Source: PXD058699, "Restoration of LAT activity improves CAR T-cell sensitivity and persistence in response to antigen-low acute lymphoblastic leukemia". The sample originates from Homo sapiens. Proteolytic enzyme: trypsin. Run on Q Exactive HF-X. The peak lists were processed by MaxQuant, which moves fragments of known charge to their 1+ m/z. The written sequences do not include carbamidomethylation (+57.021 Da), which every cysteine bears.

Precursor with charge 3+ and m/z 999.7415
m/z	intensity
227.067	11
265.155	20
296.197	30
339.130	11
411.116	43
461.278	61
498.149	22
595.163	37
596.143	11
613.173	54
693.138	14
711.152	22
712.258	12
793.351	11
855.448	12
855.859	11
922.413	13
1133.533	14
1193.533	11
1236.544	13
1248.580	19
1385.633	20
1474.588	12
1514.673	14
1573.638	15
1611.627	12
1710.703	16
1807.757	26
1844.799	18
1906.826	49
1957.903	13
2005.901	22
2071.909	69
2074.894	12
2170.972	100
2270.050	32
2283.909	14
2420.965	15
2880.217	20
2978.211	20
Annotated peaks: 265.155 [y2], 461.278 [y4], 855.448 [y8], 1133.533 [y10], 1248.580 [y11], 1385.633 [y12], 1514.673 [y13], 793.351 [y14²⁺], 922.413 [y16²⁺], 2071.909 [y18], 2170.972 [y19], 2270.050 [y20], 1236.544 [y22²⁺], 227.067 [b2-NH3], 711.152 [b6-NH3], 296.197 [int. PVV]
Peptide call: QDS(ph)DSDVVDIEEAEHDFMGEAHPVVF
Probability correct: 65%
Lower-ranked matches: QDSDS(ph)DVVDIEEAEHDFMGEAHPVVF [35%]
Source protein: Calmodulin-regulated spectrin-associated protein 1 (CAMSAP1, Q5T5Y3)
Location: 736-761
Protein's organism: Homo sapiens